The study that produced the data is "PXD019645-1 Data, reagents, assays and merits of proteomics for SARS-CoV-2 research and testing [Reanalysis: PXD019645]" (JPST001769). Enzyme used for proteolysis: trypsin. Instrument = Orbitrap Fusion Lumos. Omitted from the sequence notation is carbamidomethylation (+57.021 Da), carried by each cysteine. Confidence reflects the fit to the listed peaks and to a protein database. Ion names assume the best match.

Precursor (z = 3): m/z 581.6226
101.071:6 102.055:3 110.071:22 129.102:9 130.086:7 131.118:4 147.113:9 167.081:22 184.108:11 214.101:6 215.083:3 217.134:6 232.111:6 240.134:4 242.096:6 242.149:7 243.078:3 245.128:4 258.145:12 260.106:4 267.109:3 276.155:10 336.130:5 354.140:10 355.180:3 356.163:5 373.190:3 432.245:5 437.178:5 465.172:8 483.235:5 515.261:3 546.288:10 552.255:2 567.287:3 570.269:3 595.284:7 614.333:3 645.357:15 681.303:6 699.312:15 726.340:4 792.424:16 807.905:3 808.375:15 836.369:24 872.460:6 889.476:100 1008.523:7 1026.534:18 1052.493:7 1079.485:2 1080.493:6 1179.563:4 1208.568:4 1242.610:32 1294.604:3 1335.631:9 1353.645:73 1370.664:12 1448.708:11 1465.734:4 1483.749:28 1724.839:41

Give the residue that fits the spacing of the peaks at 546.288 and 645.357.
Taking the difference yields 99.069, in agreement with valine (V), residue mass 99.068.

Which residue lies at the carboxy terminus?
Lysine [K].

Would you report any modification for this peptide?
No, none.

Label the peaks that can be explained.
147.113 → y1
276.155 → y2
432.245 → y4
546.288 → y5
645.357 → y6
792.424 → y7
889.476 → y8
1026.534 → y9
1242.610 → y11
1370.664 → y12
1483.749 → y13
807.905 → y14^2
260.106 → b2
373.190 → b3
129.102 → y1-18
130.086 → y1-17
258.145 → y2-18
1008.523 → y9-18
1353.645 → y12-17
1465.734 → y13-18
242.096 → b2-18
243.078 → b2-17
355.180 → b3-18
356.163 → b3-17
483.235 → b4-18
570.269 → b5-18
699.312 → b6-18
836.369 → b7-18
1080.493 → b9-18
1179.563 → b10-18
101.071 → a1
232.111 → a2
217.134 → internal PF-28
242.149 → internal LQ
245.128 → internal PF
267.109 → internal EH
336.130 → internal SEH-18
354.140 → internal SEH
515.261 → internal PFVNG
614.333 → internal PFVNGV
102.055 → imm. E
110.071 → imm. H

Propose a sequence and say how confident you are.
QMLQSEHPFVNGVEK (prob. 99%)